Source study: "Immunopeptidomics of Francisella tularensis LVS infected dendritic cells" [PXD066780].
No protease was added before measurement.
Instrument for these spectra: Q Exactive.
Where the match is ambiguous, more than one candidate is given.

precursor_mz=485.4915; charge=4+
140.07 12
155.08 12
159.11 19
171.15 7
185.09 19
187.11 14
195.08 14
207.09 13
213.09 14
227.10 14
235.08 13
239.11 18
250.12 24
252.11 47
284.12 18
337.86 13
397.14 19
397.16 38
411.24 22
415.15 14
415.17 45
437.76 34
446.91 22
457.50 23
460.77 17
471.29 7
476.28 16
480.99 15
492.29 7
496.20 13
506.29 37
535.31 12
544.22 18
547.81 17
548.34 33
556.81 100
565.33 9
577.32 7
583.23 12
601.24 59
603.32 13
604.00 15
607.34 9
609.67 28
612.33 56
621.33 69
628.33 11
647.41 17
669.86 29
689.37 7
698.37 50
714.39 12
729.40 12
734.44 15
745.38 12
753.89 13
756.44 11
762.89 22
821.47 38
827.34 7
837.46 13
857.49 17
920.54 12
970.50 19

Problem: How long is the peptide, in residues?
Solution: 16 residues.

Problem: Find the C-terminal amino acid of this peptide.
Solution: E = glutamate.

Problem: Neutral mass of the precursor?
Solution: 1937.937 Da, obtained as 4 × (m/z − 1.00728).

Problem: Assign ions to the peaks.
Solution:
556.81 → y_9(2+)
621.33 → y_10(2+)
601.24 → b_5
612.33 → y_10-18(2+)
698.37 → y_12(2+)
252.11 → b_2
415.17 → b_3
397.16 → b_3-18
506.29 → y_8(2+)
437.76 → y_7(2+)
669.86 → y_11(2+)
762.89 → y_13(2+)
446.91 → y_11(3+)
284.12 → EGP internal
239.11 → TH internal
544.22 → b_4
857.49 → y_7-17
547.81 → y_9-18(2+)
480.99 → precursor-18(4+)
227.10 → PE internal
337.86 → y_8(3+)
753.89 → y_13-18(2+)
235.08 → b_2-17
155.08 → GP internal
583.23 → b_5-18
756.44 → y_6-17
689.37 → y_12-18(2+)
827.34 → b_7

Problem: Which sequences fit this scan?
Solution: HNYEGPETHTSLRRLE
P(correct): 99%

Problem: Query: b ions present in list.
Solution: b2, b3, b4, b5 and b7.

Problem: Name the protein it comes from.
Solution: H-2 class II histocompatibility antigen, A beta chain (H2-Ab1, P14483, Mus musculus), residues 108 to 123 (not unique: other genes encoding it, 2).

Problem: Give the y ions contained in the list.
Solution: y7, y8, y9, y10, y11, y12 and y13.

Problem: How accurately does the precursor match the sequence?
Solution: The calculated m/z is 485.4909, so the error is +1.3 ppm.